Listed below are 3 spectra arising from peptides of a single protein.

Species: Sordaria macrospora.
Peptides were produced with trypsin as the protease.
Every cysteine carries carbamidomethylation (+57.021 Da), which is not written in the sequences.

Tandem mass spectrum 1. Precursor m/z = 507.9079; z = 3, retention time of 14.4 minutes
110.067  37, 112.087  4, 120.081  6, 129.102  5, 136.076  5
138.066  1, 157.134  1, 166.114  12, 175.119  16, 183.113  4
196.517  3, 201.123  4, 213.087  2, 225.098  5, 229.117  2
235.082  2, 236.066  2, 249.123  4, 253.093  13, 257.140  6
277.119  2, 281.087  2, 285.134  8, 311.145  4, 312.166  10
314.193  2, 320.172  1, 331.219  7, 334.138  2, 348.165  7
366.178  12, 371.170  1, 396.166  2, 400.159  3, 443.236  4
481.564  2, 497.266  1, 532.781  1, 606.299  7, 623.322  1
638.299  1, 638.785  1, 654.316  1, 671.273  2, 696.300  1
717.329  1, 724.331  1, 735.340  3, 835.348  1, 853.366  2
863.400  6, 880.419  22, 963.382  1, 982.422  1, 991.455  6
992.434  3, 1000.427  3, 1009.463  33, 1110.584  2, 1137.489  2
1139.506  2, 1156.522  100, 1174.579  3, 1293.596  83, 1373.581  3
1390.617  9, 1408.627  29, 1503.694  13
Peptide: LDHFEGAEYERR
Chance of being right: 0.99
Fragment ions: y1 +R at 175.119; y2 +R at 331.219; y2++ at 166.114; y4 +YE at 623.322; y4++ at 312.166; y7 +GAE at 880.419; y8 +E at 1009.463; y9 +F at 1156.522; y10 +H at 1293.596; y11 +D at 1408.627; b2 +LD at 229.117; b3 +H at 366.178; y2-NH3 at 314.193; y3-NH3 at 443.236; y4-NH3 at 606.299; y5-NH3 at 735.340; y7-NH3 at 863.400; y8-H2O at 991.455; y8-NH3 at 992.434; y9-NH3 at 1139.506; y10-H2O++ at 638.299; y10-NH3++ at 638.785; y11-H2O at 1390.617; y11-NH3++ at 696.300; b3-H2O at 348.165; a2 at 201.123; int(DH-CO) at 225.098; int(FE-CO) at 249.123; int(DH) at 253.093; int(HF-CO) at 257.140; int(FE) at 277.119; int(HF) at 285.134; int(FEG) at 334.138; int(DHF) at 400.159; Imm-R-NH3 at 112.087; Imm-F at 120.081; Imm-Y at 136.076

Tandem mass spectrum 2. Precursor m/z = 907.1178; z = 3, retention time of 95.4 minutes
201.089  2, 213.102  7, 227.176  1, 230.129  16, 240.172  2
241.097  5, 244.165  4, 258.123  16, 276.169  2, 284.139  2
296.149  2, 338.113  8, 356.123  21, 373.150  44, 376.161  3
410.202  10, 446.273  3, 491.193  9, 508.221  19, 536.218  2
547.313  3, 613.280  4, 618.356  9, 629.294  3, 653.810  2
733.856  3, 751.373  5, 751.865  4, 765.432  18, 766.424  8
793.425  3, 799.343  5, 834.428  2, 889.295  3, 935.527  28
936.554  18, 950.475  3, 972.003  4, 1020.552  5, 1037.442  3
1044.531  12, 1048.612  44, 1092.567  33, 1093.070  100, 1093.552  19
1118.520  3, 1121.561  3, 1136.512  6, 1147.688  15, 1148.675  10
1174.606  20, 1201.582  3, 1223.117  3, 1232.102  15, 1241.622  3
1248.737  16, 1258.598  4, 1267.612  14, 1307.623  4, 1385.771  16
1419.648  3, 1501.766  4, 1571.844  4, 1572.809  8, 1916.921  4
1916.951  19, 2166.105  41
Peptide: WADYPGITEDADHTVLGIFATGLTR
Chance of being right: 0.99
Fragment ions: y2 +TR at 276.169; y4 +GL at 446.273; y5 +T at 547.313; y6 +A at 618.356; y7 +F at 765.432; y9 +GI at 935.527; y10 +L at 1048.612; y11 +V at 1147.688; y12 +T at 1248.737; y13 +H at 1385.771; y15 +AD at 1571.844; y18 +TED at 1916.951; y21++ +PGI at 1092.567; b2 +WA at 258.123; b3 +D at 373.150; b4 +Y at 536.218; y18-NH3++ at 950.475; y21-H2O at 2166.105; y23-NH3++ at 1223.117; y24-NH3++ at 1258.598; a2 at 230.129; a4 at 508.221; int(PGITED) at 613.280

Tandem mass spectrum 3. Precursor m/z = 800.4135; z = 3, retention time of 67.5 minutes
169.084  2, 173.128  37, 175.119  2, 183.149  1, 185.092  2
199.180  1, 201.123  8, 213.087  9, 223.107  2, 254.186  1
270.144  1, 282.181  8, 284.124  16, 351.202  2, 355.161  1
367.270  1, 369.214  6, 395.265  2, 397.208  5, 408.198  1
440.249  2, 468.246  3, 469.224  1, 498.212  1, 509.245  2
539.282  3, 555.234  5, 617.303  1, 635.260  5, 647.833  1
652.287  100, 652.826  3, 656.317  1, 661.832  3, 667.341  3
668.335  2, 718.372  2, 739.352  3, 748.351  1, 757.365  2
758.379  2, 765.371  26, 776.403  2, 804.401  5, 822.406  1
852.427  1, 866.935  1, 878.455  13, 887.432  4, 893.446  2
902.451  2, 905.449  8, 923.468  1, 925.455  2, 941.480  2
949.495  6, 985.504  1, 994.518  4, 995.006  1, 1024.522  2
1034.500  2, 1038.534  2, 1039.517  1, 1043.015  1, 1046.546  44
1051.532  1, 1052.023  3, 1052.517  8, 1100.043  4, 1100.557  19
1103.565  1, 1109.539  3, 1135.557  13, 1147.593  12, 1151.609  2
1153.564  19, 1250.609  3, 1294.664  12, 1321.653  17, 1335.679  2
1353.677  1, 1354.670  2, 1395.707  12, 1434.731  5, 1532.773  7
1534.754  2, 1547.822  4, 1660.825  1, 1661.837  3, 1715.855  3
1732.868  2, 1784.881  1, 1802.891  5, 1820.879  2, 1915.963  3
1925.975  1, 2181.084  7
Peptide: TVPDAIAAQHTFTPAILPGYCR
Chance of being right: 0.95
Fragment ions: y1 +R at 175.119; y3 +YC at 498.212; y4 +G at 555.234; y5 +P at 652.287; y6 +L at 765.371; y7 +I at 878.455; y8 +A at 949.495; y9 +P at 1046.546; y10 +T at 1147.593; y11 +F at 1294.664; y11++ at 647.833; y12 +T at 1395.707; y13 +H at 1532.773; y14 +Q at 1660.825; y16 +AA at 1802.891; y19++ +DAI at 1051.532; b2 +TV at 201.123; b13 at 1353.677; y5-NH3 at 635.260; y6-NH3 at 748.351; y13-NH3++ at 758.379; y14-NH3++ at 822.406; y16-H2O at 1784.881; y16-NH3++ at 893.446; y18-NH3++ at 985.504; y19-NH3++ at 1043.015; y20-H2O at 2181.084; b13-H2O at 1335.679; b13-H2O++ at 668.335; b20-NH3++ at 1024.522; a2 at 173.128; int(PD-CO) at 185.092; int(PD) at 213.087; int(TPA) at 270.144; int(PAI) at 282.181; int(PDA) at 284.124; int(PAIL) at 395.265; int(PDAI) at 397.208; int(AAQH) at 408.198; int(PDAIA) at 468.246; int(PDAIAA) at 539.282; b13 iso1 at 1354.670

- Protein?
  Putative gamma-glutamylcyclotransferase (SMACR_08360, A0A8S8ZR19).

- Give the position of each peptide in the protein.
  TVPDAIAAQHTFTPAILPGYCR (15-36), WADYPGITEDADHTVLGIFATGLTR (41-65), LDHFEGAEYERR (71-82).

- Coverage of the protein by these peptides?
  They cover 59 of 150 residues (39%).